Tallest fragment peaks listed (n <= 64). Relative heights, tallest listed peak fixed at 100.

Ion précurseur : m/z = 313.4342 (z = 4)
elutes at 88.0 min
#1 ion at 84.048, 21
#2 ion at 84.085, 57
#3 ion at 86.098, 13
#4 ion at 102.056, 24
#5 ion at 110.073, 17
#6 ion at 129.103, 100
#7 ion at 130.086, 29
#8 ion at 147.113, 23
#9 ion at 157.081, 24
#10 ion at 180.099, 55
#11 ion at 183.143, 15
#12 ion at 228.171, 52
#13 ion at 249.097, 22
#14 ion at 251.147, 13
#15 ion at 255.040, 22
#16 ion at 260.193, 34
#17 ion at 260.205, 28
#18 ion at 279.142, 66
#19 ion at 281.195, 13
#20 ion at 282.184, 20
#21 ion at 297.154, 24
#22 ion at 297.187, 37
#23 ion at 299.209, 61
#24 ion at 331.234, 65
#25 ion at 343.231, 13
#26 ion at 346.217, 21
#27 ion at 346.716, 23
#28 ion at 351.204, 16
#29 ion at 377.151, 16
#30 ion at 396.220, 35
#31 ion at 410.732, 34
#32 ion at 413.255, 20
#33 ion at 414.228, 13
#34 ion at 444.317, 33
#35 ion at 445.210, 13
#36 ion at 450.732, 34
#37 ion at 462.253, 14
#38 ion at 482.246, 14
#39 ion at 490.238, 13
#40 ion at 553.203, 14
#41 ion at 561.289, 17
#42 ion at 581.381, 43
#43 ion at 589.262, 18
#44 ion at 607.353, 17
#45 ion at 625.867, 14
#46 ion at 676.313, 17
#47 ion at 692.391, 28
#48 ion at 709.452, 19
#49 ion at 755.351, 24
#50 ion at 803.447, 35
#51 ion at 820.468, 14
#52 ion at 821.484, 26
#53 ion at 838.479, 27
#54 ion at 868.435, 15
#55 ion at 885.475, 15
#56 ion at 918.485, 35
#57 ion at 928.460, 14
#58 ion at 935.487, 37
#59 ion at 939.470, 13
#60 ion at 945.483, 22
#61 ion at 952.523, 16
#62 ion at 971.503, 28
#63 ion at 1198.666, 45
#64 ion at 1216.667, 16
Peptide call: KVANEQHIALK [high]
Elemental formula: C55H95N17O16
Intensity explained: 42%
Backbone bonds with an ion: 8 of 10
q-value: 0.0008
Precursor neutral mass: 1249.708 Da
Order not shown by the fragments: K1-V2, E5-Q6
Fragment annotation: Imm-L/I = 86.10; Imm-E = 102.06; Imm-H = 110.07; y1-H2O = 129.10; y1-NH3 = 130.09; y1 = 147.11; b2 = 228.17; y2 = 260.19; b3-H2O = 281.20; b3-NH3 = 282.18; b3 = 299.21; y3 = 331.23; b4-NH3 = 396.22; y7-H2O++ = 410.73; b4 = 413.26; y4 = 444.32; y5 = 581.38; prec++ = 625.87; y7-H2O = 820.47; y7 = 838.48; y8-NH3 = 935.49; y8 = 952.52

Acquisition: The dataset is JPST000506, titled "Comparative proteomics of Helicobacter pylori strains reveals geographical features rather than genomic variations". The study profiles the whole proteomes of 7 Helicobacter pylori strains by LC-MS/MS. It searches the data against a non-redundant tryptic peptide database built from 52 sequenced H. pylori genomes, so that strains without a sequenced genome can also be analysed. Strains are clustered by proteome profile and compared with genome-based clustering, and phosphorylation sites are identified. Sample conditions: organism: Helicobacter pylori. The digesting enzyme was trypsin.